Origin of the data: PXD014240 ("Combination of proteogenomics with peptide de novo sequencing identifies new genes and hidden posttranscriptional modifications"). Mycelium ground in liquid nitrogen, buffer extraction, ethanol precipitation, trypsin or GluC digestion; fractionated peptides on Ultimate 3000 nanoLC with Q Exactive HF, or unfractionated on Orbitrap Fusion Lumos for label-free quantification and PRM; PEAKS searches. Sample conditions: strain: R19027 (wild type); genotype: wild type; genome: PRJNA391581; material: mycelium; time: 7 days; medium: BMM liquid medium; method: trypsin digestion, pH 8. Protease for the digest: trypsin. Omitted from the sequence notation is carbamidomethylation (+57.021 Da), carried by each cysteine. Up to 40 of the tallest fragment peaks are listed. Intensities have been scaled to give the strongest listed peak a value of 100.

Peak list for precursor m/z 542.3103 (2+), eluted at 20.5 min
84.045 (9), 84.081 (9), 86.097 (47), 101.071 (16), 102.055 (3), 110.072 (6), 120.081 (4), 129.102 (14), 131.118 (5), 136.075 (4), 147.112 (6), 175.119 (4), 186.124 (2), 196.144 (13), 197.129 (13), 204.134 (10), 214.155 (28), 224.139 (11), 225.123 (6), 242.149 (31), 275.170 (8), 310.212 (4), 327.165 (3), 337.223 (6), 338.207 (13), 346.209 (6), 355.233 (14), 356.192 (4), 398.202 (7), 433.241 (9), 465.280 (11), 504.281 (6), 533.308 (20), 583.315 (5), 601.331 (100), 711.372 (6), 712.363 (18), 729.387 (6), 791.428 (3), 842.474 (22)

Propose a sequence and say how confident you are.
QLLQPASAAGK
Reliability: 99%

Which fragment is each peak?
imm Q-NH3 = 84.045, imm K-NH3 = 84.081, imm L/I = 86.097, a1 = 101.071, y1-H2O = 129.102, y1 = 147.112, y2-H2O = 186.124, y2 = 204.134, a2 = 214.155, b2-H2O = 224.139, b2-NH3 = 225.123, b2 = 242.149, y3 = 275.170, internal PASA = 327.165, b3-H2O = 337.223, b3-NH3 = 338.207, y4 = 346.209, b3 = 355.233, y8-H2O²⁺ = 356.192, internal PASAA = 398.202, y5 = 433.241, b4-H2O = 465.280, y6 = 504.281, precursor-H2O²⁺ = 533.308, y7-H2O = 583.315, y7 = 601.331, y8-H2O = 711.372, y8-NH3 = 712.363, y8 = 729.387, y9 = 842.474